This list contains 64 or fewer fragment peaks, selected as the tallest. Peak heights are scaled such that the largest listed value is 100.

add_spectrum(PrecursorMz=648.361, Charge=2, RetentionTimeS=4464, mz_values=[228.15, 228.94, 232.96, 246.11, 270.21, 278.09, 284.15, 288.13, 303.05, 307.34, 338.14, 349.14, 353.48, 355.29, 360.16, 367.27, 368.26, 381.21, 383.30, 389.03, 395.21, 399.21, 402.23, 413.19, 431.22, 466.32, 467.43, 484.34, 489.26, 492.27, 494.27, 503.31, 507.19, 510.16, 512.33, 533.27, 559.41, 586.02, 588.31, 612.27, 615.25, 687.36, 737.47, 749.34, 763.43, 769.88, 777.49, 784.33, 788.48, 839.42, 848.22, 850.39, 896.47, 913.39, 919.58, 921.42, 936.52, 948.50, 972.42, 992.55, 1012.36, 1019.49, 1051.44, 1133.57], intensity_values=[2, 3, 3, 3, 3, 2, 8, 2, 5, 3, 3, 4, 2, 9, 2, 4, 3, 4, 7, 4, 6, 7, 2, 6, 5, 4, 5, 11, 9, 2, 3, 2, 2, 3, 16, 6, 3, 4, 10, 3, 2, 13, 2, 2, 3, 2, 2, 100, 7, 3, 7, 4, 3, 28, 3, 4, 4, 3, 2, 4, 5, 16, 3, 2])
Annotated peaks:
- 303.05: y2
- 360.16: y3
- 431.22: y4
- 559.41: y5
- 687.36: y7
- 784.33: y8
- 913.39: y9
- 284.15: b3
- 383.30: b4
- 512.33: b5
- 737.47: b8
- 936.52: b10
- 413.19: y4-H2O
- 612.27: y6-H2O
- 896.47: y9-NH3
- 494.27: b5-H2O
- 355.29: a4
- 484.34: a5
Plausible peptides:
1. LGLVEPGAQAGQR, 0.99
PTMs: none | Elemental formula: C55H94N18O18 | Theoretical neutral mass: 1294.6993 Da | Explained intensity: 55% | Cleavages seen: 8 of 12 | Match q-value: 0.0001 | Source protein: 40S ribosomal protein S19-like protein (CGC20_24635, A0A3Q8IFE1) | Position in protein: 123-135

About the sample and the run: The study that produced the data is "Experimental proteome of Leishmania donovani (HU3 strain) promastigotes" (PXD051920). The biological material was derived from Leishmania donovani. The sample: strain: HU3; material: promastigote cells; time: mid-logarithmic growth phase; medium: RPMI with 10% fetal bovine serum and hemin. Digestion protease: trypsin. The mass spectrometer used for acquisition was LTQ Orbitrap Velos. Low-resolution MS/MS; allow 0.5 m/z on fragment masses.